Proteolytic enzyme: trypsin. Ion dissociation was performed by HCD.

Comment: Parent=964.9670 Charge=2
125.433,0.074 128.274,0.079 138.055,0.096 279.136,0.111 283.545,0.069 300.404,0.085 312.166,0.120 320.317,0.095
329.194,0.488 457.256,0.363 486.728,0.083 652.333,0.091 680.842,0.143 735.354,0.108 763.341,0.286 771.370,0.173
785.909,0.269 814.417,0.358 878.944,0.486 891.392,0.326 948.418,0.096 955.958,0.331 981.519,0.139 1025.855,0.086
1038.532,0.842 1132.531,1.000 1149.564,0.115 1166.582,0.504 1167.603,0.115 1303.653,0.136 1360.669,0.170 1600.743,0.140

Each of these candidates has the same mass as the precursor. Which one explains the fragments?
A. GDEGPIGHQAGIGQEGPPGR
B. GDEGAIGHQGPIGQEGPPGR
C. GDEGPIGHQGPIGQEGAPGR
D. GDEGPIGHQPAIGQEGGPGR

C

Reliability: near certain, 99%
Explained peaks:
* 1038.532 = y11+
* 1166.582 = y12+
* 329.194 = y3+
* 878.944 = y18++
* 457.256 = y5+
* 814.417 = y17++
* 955.958 = precursor-H2O++
* 891.392 = b9+
* 763.341 = b8+
* 785.909 = y16++
* 771.370 = y8+
* 1360.669 = y14+
* 680.842 = y14++
* 1600.743 = b17+
* 981.519 = y10+
* 1303.653 = y13+
* 312.166 = y3-NH3+
* 1149.564 = y12-NH3+
* 948.418 = b10+
* 652.333 = y13++